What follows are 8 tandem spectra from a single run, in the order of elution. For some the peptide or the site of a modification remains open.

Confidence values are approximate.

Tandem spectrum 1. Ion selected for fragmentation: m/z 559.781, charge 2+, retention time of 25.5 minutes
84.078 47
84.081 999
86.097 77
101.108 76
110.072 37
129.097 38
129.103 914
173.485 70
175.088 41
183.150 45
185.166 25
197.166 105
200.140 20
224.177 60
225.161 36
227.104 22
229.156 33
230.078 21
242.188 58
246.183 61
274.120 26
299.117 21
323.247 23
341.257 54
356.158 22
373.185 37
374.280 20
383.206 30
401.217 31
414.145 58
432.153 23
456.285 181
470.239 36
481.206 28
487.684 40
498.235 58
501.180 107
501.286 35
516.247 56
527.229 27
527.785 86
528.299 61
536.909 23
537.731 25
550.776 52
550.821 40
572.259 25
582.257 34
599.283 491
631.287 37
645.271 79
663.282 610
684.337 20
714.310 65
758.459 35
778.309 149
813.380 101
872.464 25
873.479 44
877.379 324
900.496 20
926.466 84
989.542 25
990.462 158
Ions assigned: 84.081 imm(K-17); 86.097 imm(L/I); 101.108 a1; 224.177 b2-18; 225.161 b2-17; 242.188 b2; 323.247 b3-18; 341.257 b3; 373.185 y3-64; 383.206 internal-PER; 456.285 b4; 498.235 internal-DPER; 527.785 p-64^2; 550.776 p-18^2; 599.283 y5-64; 645.271 y5-18; 663.282 y5; 714.310 y6-64; 778.309 y6; 813.380 y7-64; 877.379 y7; 926.466 y8-64; 990.462 y8
Putative IDs: {"KLVDPERDM(ox)": "probable"}
PTMs: oxidation on M9
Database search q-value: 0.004
Protein match: Caprin-1 (CAPRIN1, Q14444)
Protein's organism: Homo sapiens

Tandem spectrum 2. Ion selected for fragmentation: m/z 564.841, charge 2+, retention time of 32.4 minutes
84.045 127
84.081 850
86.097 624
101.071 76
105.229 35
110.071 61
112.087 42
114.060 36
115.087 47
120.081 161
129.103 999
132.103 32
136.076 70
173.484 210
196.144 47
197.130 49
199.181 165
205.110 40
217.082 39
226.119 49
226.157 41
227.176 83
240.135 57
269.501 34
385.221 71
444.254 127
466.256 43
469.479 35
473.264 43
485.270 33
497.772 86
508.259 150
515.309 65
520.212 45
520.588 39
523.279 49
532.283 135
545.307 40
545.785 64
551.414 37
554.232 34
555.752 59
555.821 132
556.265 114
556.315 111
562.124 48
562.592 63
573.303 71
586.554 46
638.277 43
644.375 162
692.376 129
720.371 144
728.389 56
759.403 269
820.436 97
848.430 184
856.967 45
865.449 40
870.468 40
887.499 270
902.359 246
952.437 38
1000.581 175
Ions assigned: 84.045 imm(E-18); 84.081 imm(K-17); 86.097 imm(L/I); 101.071 imm(Q); 112.087 imm(R-17); 385.221 y3-18; 444.254 y7^2; 485.270 internal-LKDQ; 644.375 y5; 759.403 y6; 870.468 y7-17; 887.499 y7; 1000.581 y8
Putative IDs: {"KLKDQLREV": "probable"}
PTMs: none

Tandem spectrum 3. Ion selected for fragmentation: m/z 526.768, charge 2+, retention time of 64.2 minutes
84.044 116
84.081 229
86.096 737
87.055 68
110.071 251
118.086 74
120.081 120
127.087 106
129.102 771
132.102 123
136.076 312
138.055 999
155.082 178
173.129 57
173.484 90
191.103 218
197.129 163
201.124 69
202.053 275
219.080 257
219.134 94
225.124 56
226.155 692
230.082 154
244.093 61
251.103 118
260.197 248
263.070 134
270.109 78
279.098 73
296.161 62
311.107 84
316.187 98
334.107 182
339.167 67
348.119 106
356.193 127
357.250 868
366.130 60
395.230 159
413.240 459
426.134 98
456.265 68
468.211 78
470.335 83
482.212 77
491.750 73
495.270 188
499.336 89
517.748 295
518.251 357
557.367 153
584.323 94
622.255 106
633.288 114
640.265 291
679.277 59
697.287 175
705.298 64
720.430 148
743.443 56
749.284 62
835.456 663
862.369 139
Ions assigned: none
Putative IDs: not identified

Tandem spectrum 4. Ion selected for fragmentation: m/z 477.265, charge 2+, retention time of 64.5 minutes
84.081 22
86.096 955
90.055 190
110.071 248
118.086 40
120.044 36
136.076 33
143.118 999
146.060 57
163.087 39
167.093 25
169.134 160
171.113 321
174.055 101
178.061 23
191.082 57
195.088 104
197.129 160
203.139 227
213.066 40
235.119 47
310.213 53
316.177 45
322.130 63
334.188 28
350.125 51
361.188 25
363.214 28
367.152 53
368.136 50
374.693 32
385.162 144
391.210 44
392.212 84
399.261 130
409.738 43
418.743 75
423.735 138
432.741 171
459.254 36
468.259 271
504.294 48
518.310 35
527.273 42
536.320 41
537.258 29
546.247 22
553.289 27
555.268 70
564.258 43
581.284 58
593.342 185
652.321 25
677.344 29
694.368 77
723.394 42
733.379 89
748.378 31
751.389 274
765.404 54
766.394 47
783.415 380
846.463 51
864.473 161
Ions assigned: none
Putative IDs: no confident match

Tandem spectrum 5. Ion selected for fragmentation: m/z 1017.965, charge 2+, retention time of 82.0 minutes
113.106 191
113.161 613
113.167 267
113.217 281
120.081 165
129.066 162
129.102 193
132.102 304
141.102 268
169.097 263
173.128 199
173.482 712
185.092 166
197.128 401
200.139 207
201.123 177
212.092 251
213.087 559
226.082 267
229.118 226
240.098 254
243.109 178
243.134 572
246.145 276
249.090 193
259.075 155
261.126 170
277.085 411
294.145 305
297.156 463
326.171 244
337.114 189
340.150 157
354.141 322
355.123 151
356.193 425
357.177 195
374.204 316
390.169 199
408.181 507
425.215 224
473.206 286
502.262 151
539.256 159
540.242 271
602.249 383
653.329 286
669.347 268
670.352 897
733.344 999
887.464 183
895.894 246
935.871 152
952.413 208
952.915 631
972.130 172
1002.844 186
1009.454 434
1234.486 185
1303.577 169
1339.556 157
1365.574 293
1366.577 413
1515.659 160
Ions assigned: none
Putative IDs: unassigned

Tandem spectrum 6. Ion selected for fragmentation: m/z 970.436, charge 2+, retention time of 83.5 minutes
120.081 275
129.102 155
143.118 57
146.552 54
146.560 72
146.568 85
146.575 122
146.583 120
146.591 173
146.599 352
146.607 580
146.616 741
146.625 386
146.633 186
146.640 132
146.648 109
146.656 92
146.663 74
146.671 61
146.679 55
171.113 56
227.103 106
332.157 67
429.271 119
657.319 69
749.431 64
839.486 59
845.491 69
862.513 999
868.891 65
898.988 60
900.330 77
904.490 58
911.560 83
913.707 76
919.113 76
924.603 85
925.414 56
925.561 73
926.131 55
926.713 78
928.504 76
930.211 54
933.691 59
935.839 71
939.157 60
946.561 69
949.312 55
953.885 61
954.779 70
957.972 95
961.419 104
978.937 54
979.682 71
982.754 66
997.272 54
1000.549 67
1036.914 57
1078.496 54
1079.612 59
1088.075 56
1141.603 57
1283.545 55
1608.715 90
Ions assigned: none
Putative IDs: no confident match

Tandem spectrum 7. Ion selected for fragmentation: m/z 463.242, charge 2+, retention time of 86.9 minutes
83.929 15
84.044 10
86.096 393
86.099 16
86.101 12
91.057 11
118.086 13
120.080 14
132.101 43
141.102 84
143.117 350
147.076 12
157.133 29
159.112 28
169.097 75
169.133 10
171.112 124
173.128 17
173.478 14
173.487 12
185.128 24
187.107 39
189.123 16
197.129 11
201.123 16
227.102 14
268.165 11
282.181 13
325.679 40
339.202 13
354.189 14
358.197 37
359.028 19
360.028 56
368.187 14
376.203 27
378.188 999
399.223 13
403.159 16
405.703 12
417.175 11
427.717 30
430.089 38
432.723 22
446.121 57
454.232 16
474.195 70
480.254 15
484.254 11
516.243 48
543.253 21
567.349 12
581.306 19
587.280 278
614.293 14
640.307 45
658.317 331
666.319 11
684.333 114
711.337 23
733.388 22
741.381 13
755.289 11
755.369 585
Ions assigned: none
Putative IDs: not identified

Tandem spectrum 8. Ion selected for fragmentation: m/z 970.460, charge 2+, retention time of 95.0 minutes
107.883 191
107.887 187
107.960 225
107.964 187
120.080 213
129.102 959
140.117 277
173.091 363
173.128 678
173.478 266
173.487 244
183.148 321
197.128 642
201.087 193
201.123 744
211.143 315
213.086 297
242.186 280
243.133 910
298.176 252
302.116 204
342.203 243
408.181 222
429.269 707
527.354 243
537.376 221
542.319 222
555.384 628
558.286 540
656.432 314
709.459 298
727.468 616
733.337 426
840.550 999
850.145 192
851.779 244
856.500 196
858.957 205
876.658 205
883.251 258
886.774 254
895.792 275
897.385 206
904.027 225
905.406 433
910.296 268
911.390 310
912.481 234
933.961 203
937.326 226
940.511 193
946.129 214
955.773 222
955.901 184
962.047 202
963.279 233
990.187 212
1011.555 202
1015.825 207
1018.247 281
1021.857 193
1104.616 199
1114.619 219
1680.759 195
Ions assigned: none
Putative IDs: not identified

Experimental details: The sample comes from Homo sapiens. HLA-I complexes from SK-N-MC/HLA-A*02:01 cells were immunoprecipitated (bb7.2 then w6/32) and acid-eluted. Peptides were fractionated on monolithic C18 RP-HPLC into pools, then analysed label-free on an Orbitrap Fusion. Sample details: run type: fraction series; strain: SK-N-MC expressing HLA-A*02:01; material: cells; health: Ewing sarcoma; treatment: interferon gamma; dose: 100 IU/mL; time: 24 h; extract: HLA class I peptides (bb7.2 immunoprecipitation); fraction: 4. No enzymatic digestion preceded the measurement of these peptides. Instrument and fragmentation method: Orbitrap Fusion, HCD.